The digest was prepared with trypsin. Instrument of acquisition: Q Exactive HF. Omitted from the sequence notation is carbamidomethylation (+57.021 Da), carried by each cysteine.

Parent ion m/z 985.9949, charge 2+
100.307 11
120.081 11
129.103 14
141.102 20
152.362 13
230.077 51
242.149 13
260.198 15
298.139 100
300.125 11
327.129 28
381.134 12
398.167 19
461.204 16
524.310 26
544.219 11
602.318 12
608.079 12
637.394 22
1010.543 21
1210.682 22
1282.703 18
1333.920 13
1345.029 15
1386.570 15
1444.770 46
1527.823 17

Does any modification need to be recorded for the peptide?
Nope.

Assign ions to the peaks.
260.20: y2
524.31: y4
637.39: y5
1010.54: y8
1210.68: y10
1444.77: y12
230.08: b2
327.13: b3
398.17: b4
129.10: y1-H2O
381.13: b4-NH3
298.14: internal PAE
461.20: internal PAEY

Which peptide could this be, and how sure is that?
{"DNPAEYASLMEILYTLK": "high"}

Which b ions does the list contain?
b2, b3 and b4.

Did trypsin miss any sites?
Zero.

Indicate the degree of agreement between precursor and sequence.
Computed m/z 985.9926, giving +2.3 ppm error.